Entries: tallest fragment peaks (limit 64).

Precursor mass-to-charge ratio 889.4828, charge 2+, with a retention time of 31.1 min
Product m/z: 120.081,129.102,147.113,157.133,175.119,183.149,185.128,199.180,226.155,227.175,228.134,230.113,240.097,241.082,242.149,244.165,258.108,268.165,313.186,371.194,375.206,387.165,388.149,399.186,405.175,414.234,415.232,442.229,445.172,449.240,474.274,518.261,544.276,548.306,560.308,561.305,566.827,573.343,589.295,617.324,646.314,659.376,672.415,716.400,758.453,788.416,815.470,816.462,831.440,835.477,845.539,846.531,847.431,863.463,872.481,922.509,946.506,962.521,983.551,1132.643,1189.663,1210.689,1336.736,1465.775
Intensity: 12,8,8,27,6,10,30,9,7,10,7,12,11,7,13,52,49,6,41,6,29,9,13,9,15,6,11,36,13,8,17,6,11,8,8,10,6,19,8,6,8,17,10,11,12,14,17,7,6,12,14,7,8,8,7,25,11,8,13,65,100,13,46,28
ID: ALQEFGPISYVVVMPK 99%
Modifications: none
Bond coverage: 13 of 15
Protein match: Heterogeneous nuclear ribonucleoprotein L (HNRNPL, P14866)
Location: 121-136
Taxon: Homo sapiens
Measured neutral mass: 1776.951 Da
Assigned peaks: {"y1": 147.113, "y2": 244.165, "y3": 375.206, "y4": 474.274, "y5": 573.343, "y6": 672.415, "y7": 835.477, "y8": 922.509, "y10": 1132.643, "y10 2+": 566.827, "y11": 1189.663, "y12": 1336.736, "y13": 1465.775, "b2": 185.128, "b3": 313.186, "b4": 442.229, "b5": 589.295, "b6": 646.314, "y1-H2O": 129.102, "y2-H2O": 226.155, "y14-H2O 2+": 788.416, "a2": 157.133, "a4": 414.234, "a5": 561.305, "int. QE-CO": 230.113, "int. QE-H2O": 240.097, "int. LQ": 242.149, "int. QE": 258.108, "int. GPI": 268.165, "int. LQE": 371.194, "int. QEF-H2O": 387.165, "int. QEF": 405.175, "int. FGPI": 415.232, "int. SYVV": 449.240, "int. LQEF": 518.261, "int. PISYV": 560.308, "int. PISYVV": 659.376, "immonium F": 120.081}

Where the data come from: The material is from Homo sapiens. Recorded for this sample: run type: fraction series; strain: HEK293; material: cells; fraction: 11. Spectra were acquired by HCD fragmentation.